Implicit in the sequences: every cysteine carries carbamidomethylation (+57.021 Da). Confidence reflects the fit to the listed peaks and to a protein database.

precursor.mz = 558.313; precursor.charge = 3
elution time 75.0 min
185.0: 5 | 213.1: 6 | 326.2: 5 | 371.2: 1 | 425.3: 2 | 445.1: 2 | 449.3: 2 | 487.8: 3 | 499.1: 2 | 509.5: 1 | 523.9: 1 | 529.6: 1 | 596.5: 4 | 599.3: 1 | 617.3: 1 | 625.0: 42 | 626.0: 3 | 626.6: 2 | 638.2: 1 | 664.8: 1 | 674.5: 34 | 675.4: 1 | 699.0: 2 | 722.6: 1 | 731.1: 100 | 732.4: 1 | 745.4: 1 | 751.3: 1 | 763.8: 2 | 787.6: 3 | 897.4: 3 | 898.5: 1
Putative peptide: VILVGGMTRM[Oxidation]PRVVE
How sure: 0.75
Runners-up: VILVGGM[Oxidation]TRMPRVVE 0.25
These differ only in where the modification sits.
From protein: Iron-sulfur cluster biogenesis chaperone, mitochondrial (ssc1, P22774) | Protein's organism: Schizosaccharomyces pombe | Neutral mass: 1671.917 Da
Explained peaks for the leading candidate:
596.5 → y10²⁺
625.0 → y11²⁺
674.5 → y12²⁺
731.1 → y13²⁺
487.8 → y13³⁺
787.6 → y14²⁺
213.1 → b2
326.2 → b3
185.0 → a2

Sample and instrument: Derived from Schizosaccharomyces pombe OY26. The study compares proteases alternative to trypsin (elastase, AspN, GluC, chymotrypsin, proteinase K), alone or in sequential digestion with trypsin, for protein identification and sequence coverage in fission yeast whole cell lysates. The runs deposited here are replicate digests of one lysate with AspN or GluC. Sample details: strain: oy26; material: whole cell lysate; extract: in-gel digest with GluC. The sample was digested using Glu-C. Data were collected with CID fragmentation on LTQ Orbitrap Elite. Fragment masses are of low resolution, good to about 0.5 m/z.